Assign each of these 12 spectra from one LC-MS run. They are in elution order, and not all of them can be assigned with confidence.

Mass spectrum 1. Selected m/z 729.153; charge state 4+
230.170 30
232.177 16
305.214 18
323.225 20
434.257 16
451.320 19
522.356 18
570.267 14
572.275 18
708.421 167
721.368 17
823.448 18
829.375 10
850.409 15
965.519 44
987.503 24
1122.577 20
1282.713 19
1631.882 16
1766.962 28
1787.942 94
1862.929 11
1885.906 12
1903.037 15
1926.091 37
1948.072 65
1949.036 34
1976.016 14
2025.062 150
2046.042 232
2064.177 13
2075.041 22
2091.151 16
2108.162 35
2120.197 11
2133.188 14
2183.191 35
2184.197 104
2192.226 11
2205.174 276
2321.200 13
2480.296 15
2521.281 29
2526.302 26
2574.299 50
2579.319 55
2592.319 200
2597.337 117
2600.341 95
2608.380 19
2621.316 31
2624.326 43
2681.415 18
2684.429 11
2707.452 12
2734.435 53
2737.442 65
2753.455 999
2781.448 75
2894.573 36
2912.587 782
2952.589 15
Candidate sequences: no peptide assigned

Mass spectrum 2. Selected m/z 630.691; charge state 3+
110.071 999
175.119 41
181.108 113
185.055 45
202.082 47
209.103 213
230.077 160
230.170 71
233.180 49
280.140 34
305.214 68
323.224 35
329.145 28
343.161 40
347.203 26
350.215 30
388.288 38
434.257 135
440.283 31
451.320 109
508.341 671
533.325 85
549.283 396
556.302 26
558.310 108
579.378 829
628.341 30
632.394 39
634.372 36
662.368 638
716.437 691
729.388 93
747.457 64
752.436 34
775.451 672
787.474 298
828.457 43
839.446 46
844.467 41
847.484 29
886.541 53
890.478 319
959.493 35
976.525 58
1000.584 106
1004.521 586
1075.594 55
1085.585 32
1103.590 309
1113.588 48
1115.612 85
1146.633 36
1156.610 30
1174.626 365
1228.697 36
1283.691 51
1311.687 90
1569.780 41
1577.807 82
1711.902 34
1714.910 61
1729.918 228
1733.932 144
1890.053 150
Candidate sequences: {"[TMTpro]-EDLLN[Deamidated]NVAHAGK[TMTpro]": "99%"}
Modifications: a TMTpro tag on the N-terminus, deamidation on N5 and a TMTpro tag on K12 | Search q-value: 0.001 | Source protein: 4-aminobutyrate aminotransferase, mitochondrial (Abat, P50554) | Organism: Rattus norvegicus
Explained peaks: 451.320 [y_1], 508.341 [y_2], 579.378 [y_3], 716.437 [y_4], 787.474 [y_5], 886.541 [y_6], 1000.584 [y_7], 1115.612 [y_8], 558.310 [y_8++], 1228.697 [y_9], 434.257 [b_1], 549.283 [b_2], 662.368 [b_3], 775.451 [b_4], 890.478 [b_5], 1004.521 [b_6], 1103.590 [b_7], 1174.626 [b_8], 1311.687 [b_9], 1085.585 [b_7-H2O], 1156.610 [b_8-H2O], 634.372 [a_3], 747.457 [a_4], 976.525 [a_6], 1075.594 [a_7], 1146.633 [a_8], 1283.691 [a_9], 1890.053 [prec], 181.108 [int AH-CO], 202.082 [int N[Deamidated]N-CO], 209.103 [int AH], 230.077 [int N[Deamidated]N], 280.140 [int AHA], 329.145 [int N[Deamidated]NV], 343.161 [int LN[Deamidated]N], 110.071 [imm(H)], 305.214 [cleaved tag]

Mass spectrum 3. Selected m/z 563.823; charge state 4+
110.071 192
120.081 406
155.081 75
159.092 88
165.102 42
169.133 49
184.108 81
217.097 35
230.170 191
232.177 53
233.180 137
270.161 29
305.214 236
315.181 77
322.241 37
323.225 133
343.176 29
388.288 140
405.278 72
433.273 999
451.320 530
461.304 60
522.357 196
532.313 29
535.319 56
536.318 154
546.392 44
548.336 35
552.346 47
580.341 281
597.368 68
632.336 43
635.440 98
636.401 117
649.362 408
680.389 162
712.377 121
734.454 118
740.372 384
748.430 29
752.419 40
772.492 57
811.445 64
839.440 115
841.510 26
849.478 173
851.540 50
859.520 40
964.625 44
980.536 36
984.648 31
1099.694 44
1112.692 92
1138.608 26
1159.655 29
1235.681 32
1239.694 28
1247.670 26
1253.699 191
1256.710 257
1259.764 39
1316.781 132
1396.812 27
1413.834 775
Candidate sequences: {"[TMTpro]-QFC[Carbamidomethyl]VPGFK[TMTpro]NN[Deamidated]K[TMTpro]": "70%", "[TMTpro]-QFC[Carbamidomethyl]VPGFK[TMTpro]N[Deamidated]NK[TMTpro]": "30%"}
Source protein: Choline transporter-like protein 2 (Slc44a2, B4F795) | Organism: Rattus norvegicus
Explained peaks (first sequence): 451.320 [y_1], 680.389 [y_3], 1112.692 [y_4], 1259.764 [y_5], 1316.781 [y_6], 1413.834 [y_7], 433.273 [b_1], 580.341 [b_2], 740.372 [b_3], 839.440 [b_4], 548.336 [y_4-NH3++], 1396.812 [y_7-NH3], 405.278 [a_1], 552.346 [a_2], 712.377 [a_3], 811.445 [a_4], 155.081 [int PG], 734.454 [int PGFK[TMTpro]], 120.081 [imm(F)], 305.214 [cleaved tag]

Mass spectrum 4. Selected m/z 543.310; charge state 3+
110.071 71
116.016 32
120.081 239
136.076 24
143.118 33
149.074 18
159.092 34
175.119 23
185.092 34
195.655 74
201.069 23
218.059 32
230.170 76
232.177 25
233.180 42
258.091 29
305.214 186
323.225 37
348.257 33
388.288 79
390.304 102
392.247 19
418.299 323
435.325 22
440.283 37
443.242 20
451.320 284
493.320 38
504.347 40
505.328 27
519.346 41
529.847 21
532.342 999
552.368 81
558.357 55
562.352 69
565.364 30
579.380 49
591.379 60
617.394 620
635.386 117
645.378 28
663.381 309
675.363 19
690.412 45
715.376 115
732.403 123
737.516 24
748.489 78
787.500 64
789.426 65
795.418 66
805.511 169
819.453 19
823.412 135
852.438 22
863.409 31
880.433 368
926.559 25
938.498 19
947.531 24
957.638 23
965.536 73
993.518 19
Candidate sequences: {"[TMTpro]-INMC[Carbamidomethyl]GLT[Dehydrated]TK[TMTpro]": "90%"}
Modifications: a TMTpro tag on the N-terminus, carbamidomethylation on C4, dehydration on T7 and a TMTpro tag on K9 | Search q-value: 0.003 | Source protein: Aspartate aminotransferase, cytoplasmic (Got1, P13221) | Organism: Rattus norvegicus
Explained peaks: 451.320 [y_1], 552.368 [y_2], 748.489 [y_4], 805.511 [y_5], 965.536 [y_6], 418.299 [b_1], 532.342 [b_2], 663.381 [b_3], 823.412 [b_4], 880.433 [b_5], 993.518 [b_6], 617.394 [y_3-H2O], 787.500 [y_5-H2O], 947.531 [y_6-H2O], 645.378 [b_3-H2O], 863.409 [b_5-NH3], 390.304 [a_1], 504.347 [a_2], 635.386 [a_3], 795.418 [a_4], 852.438 [a_5], 185.092 [int T[Dehydrated]T], 218.059 [int C[Carbamidomethyl]G], 305.214 [cleaved tag]

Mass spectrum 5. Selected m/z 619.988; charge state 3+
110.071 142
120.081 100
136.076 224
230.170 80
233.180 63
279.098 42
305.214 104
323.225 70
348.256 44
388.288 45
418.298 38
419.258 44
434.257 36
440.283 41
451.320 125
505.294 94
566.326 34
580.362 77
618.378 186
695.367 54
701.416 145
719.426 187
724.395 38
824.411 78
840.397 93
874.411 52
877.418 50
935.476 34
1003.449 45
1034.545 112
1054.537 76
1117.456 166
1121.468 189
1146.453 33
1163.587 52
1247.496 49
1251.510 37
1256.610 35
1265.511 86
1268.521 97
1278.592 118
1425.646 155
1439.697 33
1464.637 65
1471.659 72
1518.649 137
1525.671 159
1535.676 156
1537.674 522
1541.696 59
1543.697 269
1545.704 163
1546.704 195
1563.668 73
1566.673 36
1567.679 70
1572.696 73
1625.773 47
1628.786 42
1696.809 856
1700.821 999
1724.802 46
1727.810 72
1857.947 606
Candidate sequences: {"[TMTpro]-NFEEVAFDEK[TMTpro] plus a sodium ion in place of a proton (+21.982 Da), site not determined": "40%", "other": "60%"}
Explained peaks: 451.320 [y_1], 580.362 [y_2], 935.476 [y_5], 1034.545 [y_6], 1163.587 [y_7], 1439.697 [y_9], 419.258 [b_1], 566.326 [b_2], 695.367 [b_3], 824.411 [b_4], 1278.592 [b_8], 1857.947 [prec], 120.081 [imm(F)], 305.214 [cleaved tag]

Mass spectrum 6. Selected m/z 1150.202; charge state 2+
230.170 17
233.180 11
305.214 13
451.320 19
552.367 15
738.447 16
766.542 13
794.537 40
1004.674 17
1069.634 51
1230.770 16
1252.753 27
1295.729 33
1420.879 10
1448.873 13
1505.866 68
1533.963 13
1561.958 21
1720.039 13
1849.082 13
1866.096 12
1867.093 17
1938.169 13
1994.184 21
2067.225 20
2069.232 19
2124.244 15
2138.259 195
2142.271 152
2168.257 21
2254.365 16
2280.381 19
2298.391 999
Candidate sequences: {"[TMTpro]-GK[TMTpro]PLPEPVLWTK[TMTpro] with a sodium ion in place of a proton (+21.982 Da) (unlocalised)": "90%"}
Source protein: Cell adhesion molecule 2 (Cadm2, Q1WIM2) | Organism: Rattus norvegicus
Explained peaks: 451.320 [y_1], 552.367 [y_2], 738.447 [y_3], 1295.729 [y_8], 1505.866 [y_10], 1938.169 [y_11], 794.537 [b_2], 1004.674 [b_4], 1252.753 [b_6], 1448.873 [b_8], 1561.958 [b_9], 1849.082 [b_11], 766.542 [a_2], 1420.879 [a_8], 1533.963 [a_9], 305.214 [cleaved tag]

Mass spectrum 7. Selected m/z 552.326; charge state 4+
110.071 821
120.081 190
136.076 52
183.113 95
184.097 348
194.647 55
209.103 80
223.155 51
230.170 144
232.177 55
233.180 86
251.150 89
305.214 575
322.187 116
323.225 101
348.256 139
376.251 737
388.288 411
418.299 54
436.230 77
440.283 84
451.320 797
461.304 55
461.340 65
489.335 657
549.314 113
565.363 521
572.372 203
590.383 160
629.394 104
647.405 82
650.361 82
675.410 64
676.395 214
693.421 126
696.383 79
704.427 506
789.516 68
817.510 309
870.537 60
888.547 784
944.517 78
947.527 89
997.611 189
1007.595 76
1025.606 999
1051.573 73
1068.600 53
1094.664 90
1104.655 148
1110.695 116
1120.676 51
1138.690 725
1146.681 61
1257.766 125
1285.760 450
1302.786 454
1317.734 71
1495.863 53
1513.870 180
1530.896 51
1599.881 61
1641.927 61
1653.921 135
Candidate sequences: {"[TMTpro]-ALTGGIAHLFK[Succinyl]QNK[TMTpro]": "90%"}
Modifications: a TMTpro tag on the N-terminus, succinylation on K11 and a TMTpro tag on K14 | Source protein: Dihydrolipoyl dehydrogenase, mitochondrial (Dld, Q6P6R2) | Organism: Rattus norvegicus
Explained peaks: 451.320 [y_1], 565.363 [y_2], 693.421 [y_3], 1068.600 [y_5], 376.251 [b_1], 489.335 [b_2], 590.383 [b_3], 647.405 [b_4], 704.427 [b_5], 817.510 [b_6], 888.547 [b_7], 1025.606 [b_8], 1138.690 [b_9], 1285.760 [b_10], 1513.870 [b_11], 1641.927 [b_12], 675.410 [y_3-H2O], 676.395 [y_3-NH3], 1051.573 [y_5-NH3], 1599.881 [y_11-NH3], 572.372 [b_3-H2O], 629.394 [b_4-H2O], 870.537 [b_7-H2O], 1007.595 [b_8-H2O], 1120.676 [b_9-H2O], 1495.863 [b_11-H2O], 348.256 [a_1], 461.340 [a_2], 789.516 [a_6], 997.611 [a_8], 1110.695 [a_9], 1257.766 [a_10], 209.103 [int AH], 223.155 [int HL-CO], 251.150 [int HL], 322.187 [int IAH], 110.071 [imm(H)], 120.081 [imm(F)], 305.214 [cleaved tag]

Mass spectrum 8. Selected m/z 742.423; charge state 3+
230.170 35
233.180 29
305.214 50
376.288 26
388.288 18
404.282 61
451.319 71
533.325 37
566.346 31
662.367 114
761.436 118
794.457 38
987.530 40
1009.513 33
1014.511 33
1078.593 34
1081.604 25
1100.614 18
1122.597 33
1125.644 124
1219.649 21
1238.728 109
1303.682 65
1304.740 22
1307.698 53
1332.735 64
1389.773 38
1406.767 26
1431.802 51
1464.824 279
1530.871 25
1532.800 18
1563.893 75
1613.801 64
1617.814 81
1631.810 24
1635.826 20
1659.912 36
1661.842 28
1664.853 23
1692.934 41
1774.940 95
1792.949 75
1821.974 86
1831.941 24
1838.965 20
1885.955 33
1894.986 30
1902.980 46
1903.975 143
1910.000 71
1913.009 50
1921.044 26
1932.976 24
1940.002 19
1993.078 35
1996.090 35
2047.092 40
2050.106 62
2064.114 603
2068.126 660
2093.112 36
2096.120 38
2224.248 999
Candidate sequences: unassigned

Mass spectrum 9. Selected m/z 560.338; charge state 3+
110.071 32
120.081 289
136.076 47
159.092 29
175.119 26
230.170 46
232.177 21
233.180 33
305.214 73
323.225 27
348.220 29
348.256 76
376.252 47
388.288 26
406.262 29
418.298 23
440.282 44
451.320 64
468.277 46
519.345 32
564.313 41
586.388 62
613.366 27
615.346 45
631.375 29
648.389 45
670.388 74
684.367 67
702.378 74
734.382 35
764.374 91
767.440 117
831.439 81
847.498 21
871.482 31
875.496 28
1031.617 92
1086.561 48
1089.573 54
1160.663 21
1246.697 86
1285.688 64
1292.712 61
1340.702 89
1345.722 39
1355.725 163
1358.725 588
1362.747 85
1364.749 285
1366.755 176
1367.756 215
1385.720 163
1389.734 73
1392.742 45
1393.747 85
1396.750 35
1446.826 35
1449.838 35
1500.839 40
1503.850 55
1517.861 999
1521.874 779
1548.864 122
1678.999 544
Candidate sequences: unassigned

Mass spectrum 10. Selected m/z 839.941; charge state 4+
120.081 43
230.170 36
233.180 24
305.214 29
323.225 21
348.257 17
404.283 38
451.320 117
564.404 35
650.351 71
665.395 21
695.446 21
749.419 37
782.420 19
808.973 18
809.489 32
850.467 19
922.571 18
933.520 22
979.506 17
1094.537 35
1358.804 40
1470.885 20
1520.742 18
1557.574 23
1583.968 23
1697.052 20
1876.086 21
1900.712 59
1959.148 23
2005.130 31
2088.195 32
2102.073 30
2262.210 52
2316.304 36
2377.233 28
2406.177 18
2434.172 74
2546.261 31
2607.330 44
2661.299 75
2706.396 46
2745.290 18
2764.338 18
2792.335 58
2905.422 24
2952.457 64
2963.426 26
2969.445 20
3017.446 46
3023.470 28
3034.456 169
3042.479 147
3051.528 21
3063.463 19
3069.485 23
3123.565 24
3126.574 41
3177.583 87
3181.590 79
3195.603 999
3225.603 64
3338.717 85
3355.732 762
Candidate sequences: {"[TMTpro]-VMDVTEDEEEEIK[TMTpro]QEINMLK[TMTpro] with a sodium ion in place of a proton (+21.982 Da); the site is not settled": "40%", "other": "60%"}
Explained peaks: 451.320 [y_1], 564.404 [y_2], 695.446 [y_3], 809.489 [y_4], 922.571 [y_5], 1876.086 [y_10], 2005.130 [y_11], 404.283 [b_1], 650.351 [b_3], 749.419 [b_4], 850.467 [b_5], 979.506 [b_6], 1094.537 [b_7], 305.214 [cleaved tag]

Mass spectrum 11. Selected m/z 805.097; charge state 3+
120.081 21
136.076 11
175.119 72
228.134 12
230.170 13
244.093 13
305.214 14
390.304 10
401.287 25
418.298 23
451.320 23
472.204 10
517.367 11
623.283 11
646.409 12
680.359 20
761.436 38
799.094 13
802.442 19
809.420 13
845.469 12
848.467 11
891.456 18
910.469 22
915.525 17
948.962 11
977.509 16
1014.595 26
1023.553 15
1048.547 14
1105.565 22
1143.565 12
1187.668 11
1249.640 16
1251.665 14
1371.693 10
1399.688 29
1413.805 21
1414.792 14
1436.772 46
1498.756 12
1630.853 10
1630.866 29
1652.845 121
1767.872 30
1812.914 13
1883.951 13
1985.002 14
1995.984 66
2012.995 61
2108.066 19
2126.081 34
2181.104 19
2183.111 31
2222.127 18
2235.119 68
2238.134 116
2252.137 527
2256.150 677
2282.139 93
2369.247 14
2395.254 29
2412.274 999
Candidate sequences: {"[TMTpro]-IVEDSEAVTEVLSNAELLR and a sodium ion in place of a proton (+21.982 Da), position not fixed by the fragments": "90%"}
Source protein: 26S proteasome non-ATPase regulatory subunit 5 (Psmd5, G3V8G2) | Organism: Rattus norvegicus
Explained peaks: 175.119 [y_1], 401.287 [y_3], 802.442 [y_7], 915.525 [y_8], 1014.595 [y_9], 1436.772 [y_13], 1652.845 [y_15], 1767.872 [y_16], 948.962 [y_17++], 1995.984 [y_18], 418.298 [b_1], 517.367 [b_2], 646.409 [b_3], 761.436 [b_4], 848.467 [b_5], 977.509 [b_6], 1048.547 [b_7], 1399.688 [b_10], 1498.756 [b_11], 1812.914 [b_14], 1883.951 [b_15], 2012.995 [b_16], 2126.081 [b_17], 1249.640 [y_11-NH3], 2108.066 [b_17-H2O], 2222.127 [b_18-NH3], 390.304 [a_1], 1371.693 [a_10], 1985.002 [a_16], 799.094 [prec-H2O+++], 305.214 [cleaved tag]

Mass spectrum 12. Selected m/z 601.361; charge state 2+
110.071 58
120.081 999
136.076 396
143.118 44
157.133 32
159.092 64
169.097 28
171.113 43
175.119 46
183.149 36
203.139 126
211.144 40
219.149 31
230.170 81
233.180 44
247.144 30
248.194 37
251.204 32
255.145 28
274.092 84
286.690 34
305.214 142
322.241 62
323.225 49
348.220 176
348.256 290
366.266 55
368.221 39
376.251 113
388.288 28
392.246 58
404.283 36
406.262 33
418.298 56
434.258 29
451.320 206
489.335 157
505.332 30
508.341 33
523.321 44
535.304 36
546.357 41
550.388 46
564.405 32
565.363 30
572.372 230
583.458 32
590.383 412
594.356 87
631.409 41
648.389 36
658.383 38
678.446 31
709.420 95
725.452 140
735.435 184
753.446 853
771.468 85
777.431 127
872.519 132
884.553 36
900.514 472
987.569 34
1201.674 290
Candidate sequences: {"[TMTpro]-ALTYFVAL": "98%"}
Modifications: a TMTpro tag on the N-terminus | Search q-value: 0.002 | Source protein: Cytochrome c oxidase subunit 6A1, mitochondrial (Cox6a1, P10818) | Organism: Rattus norvegicus | Termini: one end was not made by the enzyme
Explained peaks: 203.139 [y_2], 376.251 [b_1], 489.335 [b_2], 590.383 [b_3], 753.446 [b_4], 900.514 [b_5], 572.372 [b_3-H2O], 735.435 [b_4-H2O], 348.256 [a_1], 725.452 [a_4], 872.519 [a_5], 143.118 [int VA-CO], 171.113 [int VA], 219.149 [int FV-CO], 247.144 [int FV], 120.081 [imm(F)], 136.076 [imm(Y)], 305.214 [cleaved tag]

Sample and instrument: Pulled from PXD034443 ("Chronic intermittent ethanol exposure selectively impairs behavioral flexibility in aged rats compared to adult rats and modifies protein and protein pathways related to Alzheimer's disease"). Sample species: Rattus norvegicus. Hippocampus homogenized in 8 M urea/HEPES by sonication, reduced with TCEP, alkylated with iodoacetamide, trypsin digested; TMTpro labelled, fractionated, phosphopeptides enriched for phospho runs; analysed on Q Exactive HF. The sample: material: hippocampus; time: aged (70 weeks old at start); tmt mix: ethanol gavage and water gavage rats; fraction: 18. Protease for the digest: trypsin. Measured on Q Exactive HF.